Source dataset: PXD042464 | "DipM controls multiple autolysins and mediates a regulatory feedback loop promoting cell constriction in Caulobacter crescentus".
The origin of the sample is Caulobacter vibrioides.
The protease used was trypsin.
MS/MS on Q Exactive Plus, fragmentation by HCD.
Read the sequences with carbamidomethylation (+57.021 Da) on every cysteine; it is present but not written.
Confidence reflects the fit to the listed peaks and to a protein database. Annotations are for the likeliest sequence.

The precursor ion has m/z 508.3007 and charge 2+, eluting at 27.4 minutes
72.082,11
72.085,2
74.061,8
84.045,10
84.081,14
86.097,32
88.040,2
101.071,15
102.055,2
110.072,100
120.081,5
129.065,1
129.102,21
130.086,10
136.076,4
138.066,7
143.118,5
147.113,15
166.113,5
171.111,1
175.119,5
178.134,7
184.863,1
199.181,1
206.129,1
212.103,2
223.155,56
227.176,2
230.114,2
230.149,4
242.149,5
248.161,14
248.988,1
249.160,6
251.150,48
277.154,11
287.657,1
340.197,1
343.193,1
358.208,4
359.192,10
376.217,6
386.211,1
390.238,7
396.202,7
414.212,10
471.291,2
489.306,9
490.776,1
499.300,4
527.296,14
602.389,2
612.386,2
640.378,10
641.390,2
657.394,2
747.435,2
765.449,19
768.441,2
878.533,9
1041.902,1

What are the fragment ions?
T immonium = 74.061, Q-17 immonium = 84.045, K-17 immonium = 84.081, L/I immonium = 86.097, Q immonium = 101.071, H immonium = 110.072, y1-18 = 129.102, y1-17 = 130.086, Y immonium = 136.076, y1 = 147.113, int. LL-28 = 199.181, int. QT-18 = 212.103, a2 = 223.155, int. LL = 227.176, int. QT = 230.114, y2-18 = 230.149, int. LQ = 242.149, y2 = 248.161, int. LY-28 = 249.160, b2 = 251.150, int. LY = 277.154, y3-18 = 358.208, y3-17 = 359.192, y3 = 376.217, int. LYL = 390.238, b3-18 = 396.202, b3 = 414.212, y4-18 = 471.291, y4 = 489.306, prec-18^2 = 499.300, b4 = 527.296, y5 = 602.389, a5 = 612.386, b5 = 640.378, y6-18 = 747.435, y6 = 765.449, b6 = 768.441, y7 = 878.533

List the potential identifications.
HLYLLQTK, confident, 99%